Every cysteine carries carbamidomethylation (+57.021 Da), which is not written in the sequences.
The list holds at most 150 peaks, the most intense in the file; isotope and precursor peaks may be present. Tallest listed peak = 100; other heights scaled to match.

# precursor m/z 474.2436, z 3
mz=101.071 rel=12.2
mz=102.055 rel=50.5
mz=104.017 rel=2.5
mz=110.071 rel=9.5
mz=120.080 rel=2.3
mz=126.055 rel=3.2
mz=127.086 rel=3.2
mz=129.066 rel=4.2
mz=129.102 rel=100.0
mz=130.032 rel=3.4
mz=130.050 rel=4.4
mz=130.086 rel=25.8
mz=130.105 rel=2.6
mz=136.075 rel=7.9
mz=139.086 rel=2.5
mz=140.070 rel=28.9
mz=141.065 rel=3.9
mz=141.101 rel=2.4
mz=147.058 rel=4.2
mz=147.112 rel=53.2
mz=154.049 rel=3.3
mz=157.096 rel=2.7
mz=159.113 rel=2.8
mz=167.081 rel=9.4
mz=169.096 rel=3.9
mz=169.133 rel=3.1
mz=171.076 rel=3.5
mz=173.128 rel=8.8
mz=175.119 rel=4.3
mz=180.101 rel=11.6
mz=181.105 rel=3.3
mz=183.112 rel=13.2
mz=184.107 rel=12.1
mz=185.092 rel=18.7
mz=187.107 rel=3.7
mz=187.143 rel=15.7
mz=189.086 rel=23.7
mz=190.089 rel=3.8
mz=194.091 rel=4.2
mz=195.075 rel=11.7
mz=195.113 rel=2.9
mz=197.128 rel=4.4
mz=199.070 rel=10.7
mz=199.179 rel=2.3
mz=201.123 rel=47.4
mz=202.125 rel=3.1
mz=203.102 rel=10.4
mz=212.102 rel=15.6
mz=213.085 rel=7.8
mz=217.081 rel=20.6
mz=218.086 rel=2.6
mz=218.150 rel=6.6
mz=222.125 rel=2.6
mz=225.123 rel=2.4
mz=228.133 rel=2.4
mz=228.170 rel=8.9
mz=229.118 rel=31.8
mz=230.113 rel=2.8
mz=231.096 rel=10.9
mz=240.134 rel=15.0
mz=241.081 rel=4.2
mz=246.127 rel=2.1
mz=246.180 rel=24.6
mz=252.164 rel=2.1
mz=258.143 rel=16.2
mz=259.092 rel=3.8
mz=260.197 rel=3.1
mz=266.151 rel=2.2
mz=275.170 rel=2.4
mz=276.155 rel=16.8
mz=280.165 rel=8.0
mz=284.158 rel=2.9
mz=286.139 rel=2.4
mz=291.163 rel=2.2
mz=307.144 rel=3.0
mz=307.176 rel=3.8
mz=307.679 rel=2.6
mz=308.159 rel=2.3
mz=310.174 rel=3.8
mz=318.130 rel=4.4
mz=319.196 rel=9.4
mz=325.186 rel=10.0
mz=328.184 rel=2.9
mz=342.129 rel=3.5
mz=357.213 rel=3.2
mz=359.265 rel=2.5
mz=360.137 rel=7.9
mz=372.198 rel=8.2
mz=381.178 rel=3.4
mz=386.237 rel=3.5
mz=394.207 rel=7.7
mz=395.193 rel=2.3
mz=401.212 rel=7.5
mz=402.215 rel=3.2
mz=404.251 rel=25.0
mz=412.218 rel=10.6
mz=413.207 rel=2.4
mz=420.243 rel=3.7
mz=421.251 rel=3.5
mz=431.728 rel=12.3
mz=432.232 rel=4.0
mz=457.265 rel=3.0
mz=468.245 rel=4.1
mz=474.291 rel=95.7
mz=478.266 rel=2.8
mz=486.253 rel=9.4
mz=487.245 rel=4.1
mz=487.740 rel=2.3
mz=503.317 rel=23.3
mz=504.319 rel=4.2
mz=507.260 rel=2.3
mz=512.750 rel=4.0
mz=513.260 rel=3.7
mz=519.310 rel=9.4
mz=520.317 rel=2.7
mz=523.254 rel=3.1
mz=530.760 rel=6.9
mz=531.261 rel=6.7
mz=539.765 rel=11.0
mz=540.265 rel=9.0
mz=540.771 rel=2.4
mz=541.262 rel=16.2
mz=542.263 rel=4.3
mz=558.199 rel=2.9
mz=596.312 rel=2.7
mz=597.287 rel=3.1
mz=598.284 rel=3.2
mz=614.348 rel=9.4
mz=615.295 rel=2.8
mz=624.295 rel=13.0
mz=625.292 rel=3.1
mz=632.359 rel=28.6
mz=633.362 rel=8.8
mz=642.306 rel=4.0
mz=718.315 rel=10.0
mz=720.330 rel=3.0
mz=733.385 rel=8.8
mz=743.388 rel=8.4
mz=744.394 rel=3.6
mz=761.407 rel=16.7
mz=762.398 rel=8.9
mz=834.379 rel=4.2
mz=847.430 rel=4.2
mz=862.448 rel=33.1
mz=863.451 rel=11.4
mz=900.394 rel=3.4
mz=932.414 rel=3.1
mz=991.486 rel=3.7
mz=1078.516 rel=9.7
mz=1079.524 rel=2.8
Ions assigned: 101.07 a1, 102.06 Imm-E, 129.10 y1-H2O, 130.09 y1-NH3, 147.11 y1, 212.10 b2-H2O, 213.09 b2-NH3, 230.11 b2, 252.16 y4++, 258.14 y2-H2O, 276.16 y2, 318.13 int. SET, 325.19 b3-H2O, 342.13 int. ETE-H2O, 357.21 int. EVK, 360.14 int. ETE, 372.20 y6-H2O++, 386.24 y3-H2O, 404.25 y3, 412.22 b4-H2O, 431.73 y7++, 432.23 y7++ isotope, 486.25 int. EEVK, 487.25 y8-H2O++, 487.74 y8-NH3++, 503.32 y4, 504.32 y4 isotope, 530.76 y9-H2O++, 531.26 y9-H2O++ isotope, 539.77 y9++, 540.27 y9++ isotope, 540.77 y9++ 2nd isotope, 541.26 b5-H2O, 542.26 b5-H2O isotope, 596.31 y10++, 614.35 y5-H2O, 632.36 y5, 633.36 y5 isotope, 642.31 b6-H2O, 743.39 y6-H2O, 744.39 y6-H2O isotope, 761.41 y6, 862.45 y7, 863.45 y7 isotope, 900.39 b8-H2O, 991.49 y8, 1078.52 y9, 1079.52 y9 isotope
Match: QTLSETEEVKEK, secure
Mods: none
Molecular formula: C59H101N15O25
Monoisotopic mass: 1419.7093 Da
Bond coverage: 10 of 11
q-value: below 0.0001
Organism: Mytilus edulis
Stretches of unproven order: Q1-T2

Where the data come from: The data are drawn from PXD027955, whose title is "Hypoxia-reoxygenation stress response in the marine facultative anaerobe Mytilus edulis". The sample is from Mytilus edulis. Recorded for this sample: material: digestive gland mitochondria; extract: phosphoprotein enrichment; treatment: hypoxia-reoxygenation (10 min anoxia, 15 min reoxygenation). The proteins were cleaved with trypsin. The mass spectrometer was Q Exactive.